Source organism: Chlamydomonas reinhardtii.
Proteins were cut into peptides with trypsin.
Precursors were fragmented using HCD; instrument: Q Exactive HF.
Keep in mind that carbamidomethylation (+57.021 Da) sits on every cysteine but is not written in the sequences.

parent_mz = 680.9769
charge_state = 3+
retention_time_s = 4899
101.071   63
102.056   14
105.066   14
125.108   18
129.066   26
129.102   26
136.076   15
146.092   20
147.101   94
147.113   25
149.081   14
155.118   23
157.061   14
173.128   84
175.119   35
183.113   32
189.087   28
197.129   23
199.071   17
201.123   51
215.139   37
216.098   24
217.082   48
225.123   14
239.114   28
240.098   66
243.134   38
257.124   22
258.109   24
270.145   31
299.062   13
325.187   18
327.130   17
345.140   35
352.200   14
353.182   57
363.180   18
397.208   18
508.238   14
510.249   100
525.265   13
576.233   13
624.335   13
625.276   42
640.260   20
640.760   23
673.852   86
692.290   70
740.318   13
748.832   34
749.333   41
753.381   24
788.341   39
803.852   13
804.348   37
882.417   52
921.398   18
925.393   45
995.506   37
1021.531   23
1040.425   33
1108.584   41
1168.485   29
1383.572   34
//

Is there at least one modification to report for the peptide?
Nope.

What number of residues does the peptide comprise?
The peptide is 17 residues long.

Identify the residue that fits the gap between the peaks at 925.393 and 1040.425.
Here the gap is 115.032, a match for aspartate (D) with its residue mass of 115.027.

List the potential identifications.
LSSEQLSQQDHYDFGMR (0.99)

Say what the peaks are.
101.071 -> imm Q; 102.056 -> imm E; 136.076 -> imm Y; 173.128 -> a2; 175.119 -> y1; 183.113 -> b2-H2O; 201.123 -> b2; 270.145 -> b3-H2O; 327.130 -> SEQ-H2O internal; 345.140 -> SEQ internal; 363.180 -> y3; 510.249 -> y4; 576.233 -> y9-NH3(2+); 625.276 -> y5; 640.260 -> y10-NH3(2+); 640.760 -> y10-NH3(2+) M+1; 692.290 -> y11(2+); 740.318 -> y12-NH3(2+); 748.832 -> y12(2+); 749.333 -> y12(2+) M+1; 788.341 -> y6; 803.852 -> y13-H2O(2+); 804.348 -> y13-NH3(2+); 925.393 -> y7; 1040.425 -> y8; 1168.485 -> y9; 1383.572 -> y11

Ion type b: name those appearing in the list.
b2.

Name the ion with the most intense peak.
At m/z 510.249 the ion is y4, which denotes the last 4 residues (FGMR), charge 1+.

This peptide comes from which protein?
AAA+ ATPase domain-containing protein (CHLRE_14g627576v5, A0A2K3CYE9), residues 1672 to 1688.

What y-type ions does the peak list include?
y1, y3, y4, y5, y6, y7, y8, y9, y11 and y12.